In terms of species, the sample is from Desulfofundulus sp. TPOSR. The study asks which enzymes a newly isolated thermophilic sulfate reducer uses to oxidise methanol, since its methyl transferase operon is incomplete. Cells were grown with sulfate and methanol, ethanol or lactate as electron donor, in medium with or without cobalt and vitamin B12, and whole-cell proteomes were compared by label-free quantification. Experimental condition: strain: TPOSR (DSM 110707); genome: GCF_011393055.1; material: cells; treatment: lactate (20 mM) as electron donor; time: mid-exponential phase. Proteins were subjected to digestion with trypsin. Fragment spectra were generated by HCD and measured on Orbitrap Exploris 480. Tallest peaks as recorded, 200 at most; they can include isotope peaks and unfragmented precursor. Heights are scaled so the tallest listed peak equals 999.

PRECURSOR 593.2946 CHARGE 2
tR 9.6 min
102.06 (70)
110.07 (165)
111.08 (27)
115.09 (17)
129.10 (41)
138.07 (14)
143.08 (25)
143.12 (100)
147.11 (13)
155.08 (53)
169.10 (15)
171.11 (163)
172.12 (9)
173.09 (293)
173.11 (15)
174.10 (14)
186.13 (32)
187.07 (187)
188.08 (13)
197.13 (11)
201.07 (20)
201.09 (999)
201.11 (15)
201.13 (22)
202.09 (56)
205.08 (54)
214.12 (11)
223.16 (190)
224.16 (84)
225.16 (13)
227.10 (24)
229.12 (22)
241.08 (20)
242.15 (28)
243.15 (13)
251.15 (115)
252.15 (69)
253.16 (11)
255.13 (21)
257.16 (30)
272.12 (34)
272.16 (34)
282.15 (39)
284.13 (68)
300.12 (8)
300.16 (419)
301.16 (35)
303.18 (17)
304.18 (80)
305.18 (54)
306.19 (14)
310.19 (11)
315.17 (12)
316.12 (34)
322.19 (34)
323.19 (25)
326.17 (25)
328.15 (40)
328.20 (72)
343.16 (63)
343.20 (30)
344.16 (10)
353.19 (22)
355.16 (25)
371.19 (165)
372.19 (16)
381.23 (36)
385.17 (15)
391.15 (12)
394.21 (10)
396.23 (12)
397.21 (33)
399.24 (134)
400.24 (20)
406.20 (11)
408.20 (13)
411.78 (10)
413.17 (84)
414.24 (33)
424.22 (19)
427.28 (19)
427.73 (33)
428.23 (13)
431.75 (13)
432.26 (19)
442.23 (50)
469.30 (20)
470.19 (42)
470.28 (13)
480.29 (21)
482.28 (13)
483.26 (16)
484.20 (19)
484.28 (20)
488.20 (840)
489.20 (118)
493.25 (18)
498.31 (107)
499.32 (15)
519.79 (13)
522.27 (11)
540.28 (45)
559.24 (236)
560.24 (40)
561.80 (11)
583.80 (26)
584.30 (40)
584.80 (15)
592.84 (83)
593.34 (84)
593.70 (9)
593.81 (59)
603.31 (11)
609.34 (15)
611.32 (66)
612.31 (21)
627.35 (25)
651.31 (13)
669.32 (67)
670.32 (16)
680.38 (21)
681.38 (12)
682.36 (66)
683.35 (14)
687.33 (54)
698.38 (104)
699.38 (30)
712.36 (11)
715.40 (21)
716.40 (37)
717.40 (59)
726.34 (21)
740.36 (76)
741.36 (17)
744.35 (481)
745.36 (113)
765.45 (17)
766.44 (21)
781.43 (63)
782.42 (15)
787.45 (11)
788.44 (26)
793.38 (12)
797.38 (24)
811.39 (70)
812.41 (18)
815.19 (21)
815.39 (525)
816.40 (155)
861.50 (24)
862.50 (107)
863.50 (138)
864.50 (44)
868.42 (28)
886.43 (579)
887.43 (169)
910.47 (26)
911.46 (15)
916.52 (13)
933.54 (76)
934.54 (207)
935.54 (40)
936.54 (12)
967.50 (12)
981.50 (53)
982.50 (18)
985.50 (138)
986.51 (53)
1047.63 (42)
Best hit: AEVAAGKAPGEEG, 99%
Modified residues: none
Calculated monoisotopic mass: 1184.5673 Da
Intensity explained: 66%
Measured neutral mass: 1184.575 Da
Order not fixed by the main ion series: A1-E2, G10-E11, E12-G13
Peak annotations: imm. E = 102.06; int. AA-CO = 115.09; int. AA = 143.08; int. VA-CO = 143.12; int. PG = 155.08; int. AP = 169.10; int. VA = 171.11; int. VA M+1 = 172.12; a2 = 173.09; a2 M+1 = 174.10; int. GK = 186.13; y2-H2O = 187.07; y2-H2O M+1 = 188.08; b2 = 201.09; int. EV-CO = 201.13; b2 M+1 = 202.09; y2 = 205.08; int. EV = 229.12; int. VAA = 242.15; int. AGK = 257.16; a3 = 272.16; b3-H2O = 282.15; int. PGE = 284.13; b3 = 300.16; b3 M+1 = 301.16; y3-H2O = 316.12; int. AAGK = 328.20; b4-H2O = 353.19; int. APGE = 355.16; b4 = 371.19; b4 M+1 = 372.19; y4 = 391.15; y9²⁺ = 408.20; int. PGEE = 413.17; a5 = 414.24; b5-H2O = 424.22; b5 = 442.23; y5-H2O = 470.19; y5 = 488.20; y5 M+1 = 489.20; y11²⁺ = 493.25; y6 = 559.24; y6 M+1 = 560.24; b7-H2O = 609.34; b7 = 627.35; y7-H2O = 669.32; y7-H2O M+1 = 670.32; b8-H2O = 680.38; b8-H2O M+1 = 681.38; y7 = 687.33; b8 = 698.38; b8 M+1 = 699.38; y8-H2O = 726.34; y8 = 744.35; y8 M+1 = 745.36; y9-H2O = 797.38; y9 = 815.39; y9 M+1 = 816.40; y10-H2O = 868.42; y10 = 886.43; y10 M+1 = 887.43; b11 = 981.50; b11 M+1 = 982.50; y11 = 985.50; y11 M+1 = 986.51